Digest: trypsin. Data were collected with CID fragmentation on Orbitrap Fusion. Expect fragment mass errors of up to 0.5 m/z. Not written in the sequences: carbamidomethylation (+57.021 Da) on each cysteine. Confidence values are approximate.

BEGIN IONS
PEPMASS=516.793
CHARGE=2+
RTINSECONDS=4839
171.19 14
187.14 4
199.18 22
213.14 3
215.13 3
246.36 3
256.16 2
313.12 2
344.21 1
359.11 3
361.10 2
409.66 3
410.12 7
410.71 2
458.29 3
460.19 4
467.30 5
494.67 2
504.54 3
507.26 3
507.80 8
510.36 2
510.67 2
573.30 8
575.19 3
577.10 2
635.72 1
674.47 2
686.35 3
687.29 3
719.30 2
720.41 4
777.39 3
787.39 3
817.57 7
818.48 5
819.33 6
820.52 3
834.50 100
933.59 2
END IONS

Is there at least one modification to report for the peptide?
Negative.

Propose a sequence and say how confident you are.
- VVGGFDVLAR, almost certain

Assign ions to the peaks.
{"171.19": "a2", "199.18": "b2", "256.16": "b3", "313.12": "b4", "359.11": "y3", "458.29": "y4", "460.19": "b5", "467.30": "y9(2+)", "507.80": "precursor-H2O(2+)", "573.30": "y5", "575.19": "b6", "720.41": "y6", "777.39": "y7", "787.39": "b8", "834.50": "y8"}

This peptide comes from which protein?
RING-type E3 ubiquitin transferase (AB1Y20_008435, A0AB34IUI7), residues 408 to 417.

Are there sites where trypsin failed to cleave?
Zero missed sites.

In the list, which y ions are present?
y3, y4, y5, y6, y7, y8 and y9.

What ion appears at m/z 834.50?
For m/z 834.50, the assignment is y8: the last 8 residues (GGFDVLAR), charge 1+.